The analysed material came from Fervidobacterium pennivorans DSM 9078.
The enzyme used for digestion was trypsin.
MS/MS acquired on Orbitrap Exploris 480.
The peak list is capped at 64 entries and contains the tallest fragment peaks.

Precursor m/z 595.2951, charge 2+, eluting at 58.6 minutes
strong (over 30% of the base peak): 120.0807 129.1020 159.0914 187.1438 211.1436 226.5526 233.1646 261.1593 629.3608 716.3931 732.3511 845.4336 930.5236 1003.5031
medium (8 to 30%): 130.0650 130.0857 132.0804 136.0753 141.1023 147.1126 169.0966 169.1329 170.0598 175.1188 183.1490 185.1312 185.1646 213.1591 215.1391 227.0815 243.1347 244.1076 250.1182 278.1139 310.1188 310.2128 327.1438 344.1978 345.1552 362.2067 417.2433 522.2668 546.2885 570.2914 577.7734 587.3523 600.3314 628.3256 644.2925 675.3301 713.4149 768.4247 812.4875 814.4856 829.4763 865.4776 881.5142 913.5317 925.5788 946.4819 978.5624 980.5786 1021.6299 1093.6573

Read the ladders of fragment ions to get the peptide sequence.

Converting the precursor at m/z 595.2951 (2+) to neutral mass gives 1188.576 Da.

y ions in order from the C-terminus, measured from water plus a proton (19.018):
y1 175.1188: +156.1010 = R
y3 417.2433: +242.1245 = perhaps E + L/I, or K + N (order unknown)
y4 546.2885: +129.0452 = E
y5 675.3301: +129.0416 = E
y6 732.3511: +57.0210 = G
y7 845.4336: +113.0825 = L/I
y8 946.4819: +101.0483 = T
y9 1003.5031: +57.0212 = G
From the last y ion to the intact peptide (MH+): 186.08 = W

The b ions, taken from the N-terminus, build up from a proton (1.007):
b2 244.1076: +243.1003 = perhaps D + Q, or E + N, or G + W (order unknown)
b3 345.1552: +101.0476 = T

Reading, N- to C-terminus: WGTLGEE<gap 242.1245>R (unresolved stretches are given as masses). Any L could be I.

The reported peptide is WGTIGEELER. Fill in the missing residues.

Gap 242.1245 -> LE (242.127)
Whole peptide: calculated 1188.578 Da, measured 1188.576.

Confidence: 99%
Assigned peaks: 159.0914 [immonium W], 175.1188 [y1], 244.1076 [b2], 327.1438 [b3-H2O], 345.1552 [b3], 417.2433 [y3], 546.2885 [y4], 675.3301 [y5], 732.3511 [y6], 845.4336 [y7], 946.4819 [y8], 1003.5031 [y9]
Probable co-eluting peptide: LFTISPTANVK (2+), giving 147.1126 [y1], 261.1593 [b2], 362.2067 [b3], 629.3608 [y6], 716.3931 [y7], 829.4763 [y8], 930.5236 [y9]